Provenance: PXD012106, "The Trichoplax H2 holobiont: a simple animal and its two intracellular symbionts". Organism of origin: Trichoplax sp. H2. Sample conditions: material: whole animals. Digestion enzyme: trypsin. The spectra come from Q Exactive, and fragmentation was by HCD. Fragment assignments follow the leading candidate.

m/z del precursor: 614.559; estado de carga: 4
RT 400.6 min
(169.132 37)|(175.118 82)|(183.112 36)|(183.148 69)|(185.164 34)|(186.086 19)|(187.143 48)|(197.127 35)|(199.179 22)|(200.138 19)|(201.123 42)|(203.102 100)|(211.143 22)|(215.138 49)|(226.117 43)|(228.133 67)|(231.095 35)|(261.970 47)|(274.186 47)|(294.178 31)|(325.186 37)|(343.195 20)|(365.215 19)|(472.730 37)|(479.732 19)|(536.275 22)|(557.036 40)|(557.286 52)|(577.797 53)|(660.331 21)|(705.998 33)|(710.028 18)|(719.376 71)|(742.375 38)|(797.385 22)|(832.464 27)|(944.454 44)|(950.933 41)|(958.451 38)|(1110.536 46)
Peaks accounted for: {"y2": 294.178, "y3": 365.215, "y3++": 183.112, "y6": 719.376, "y7": 832.464, "y9": 1110.536, "y15++": 950.933, "b3": 228.133, "a3": 200.138, "internal GALT": 343.195}
Best hit: VGALTITHDNWHYDIPQEAFK (confidence 90%)
Modifications: none